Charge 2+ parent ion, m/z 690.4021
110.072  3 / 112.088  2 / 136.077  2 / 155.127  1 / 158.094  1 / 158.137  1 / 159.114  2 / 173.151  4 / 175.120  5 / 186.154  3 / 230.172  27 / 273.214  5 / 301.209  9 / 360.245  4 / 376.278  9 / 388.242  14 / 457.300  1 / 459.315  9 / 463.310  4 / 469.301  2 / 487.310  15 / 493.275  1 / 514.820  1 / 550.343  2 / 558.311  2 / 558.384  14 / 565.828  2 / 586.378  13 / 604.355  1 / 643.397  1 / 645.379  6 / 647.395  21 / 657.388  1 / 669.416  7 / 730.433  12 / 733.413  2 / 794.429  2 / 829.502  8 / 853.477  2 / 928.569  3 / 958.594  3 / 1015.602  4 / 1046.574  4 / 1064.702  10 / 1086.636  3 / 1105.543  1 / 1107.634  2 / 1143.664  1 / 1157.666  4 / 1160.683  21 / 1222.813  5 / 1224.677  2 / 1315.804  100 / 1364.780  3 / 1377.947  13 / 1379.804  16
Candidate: (tmt)-ASVVM(ox)PSSK(tmt)
How sure: confident
Modifications: a TMT 6/10/11-plex tag on the N-terminus, oxidation on M5 and a TMT 6/10/11-plex tag on K9 | Formula: C54[13C]8H108N12[15N]2O18S | Matched intensity: 49% | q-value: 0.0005 | Protein's organism: Cupriavidus necator | Residues whose order the peaks leave open: none
Assigned peaks:
mz,ion
376.278,y1
463.310,y2
550.343,y3
647.395,y4
794.429,y5
301.209,b1
388.242,b2
487.310,b3
586.378,b4
733.413,b5
730.433,y5-CH4SO
829.502,y6-CH4SO
928.569,y7-CH4SO
1015.602,y8-CH4SO
469.301,b3-H2O
669.416,b5-CH4SO
273.214,a1
360.245,a2
459.315,a3
558.384,a4
1379.804,p
230.172,whole tag

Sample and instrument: Derived from Cupriavidus necator H16. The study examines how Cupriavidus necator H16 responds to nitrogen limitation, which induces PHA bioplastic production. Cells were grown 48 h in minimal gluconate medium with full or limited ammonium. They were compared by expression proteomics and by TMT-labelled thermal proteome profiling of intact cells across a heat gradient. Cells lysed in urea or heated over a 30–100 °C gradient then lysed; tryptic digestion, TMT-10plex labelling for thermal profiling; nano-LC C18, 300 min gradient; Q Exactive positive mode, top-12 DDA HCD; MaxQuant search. Experimental condition: strain: H16; material: cells. Digestion enzyme: trypsin. Acquired on Q Exactive. The peak lists were processed by MaxQuant, which moves fragments of known charge to their 1+ m/z.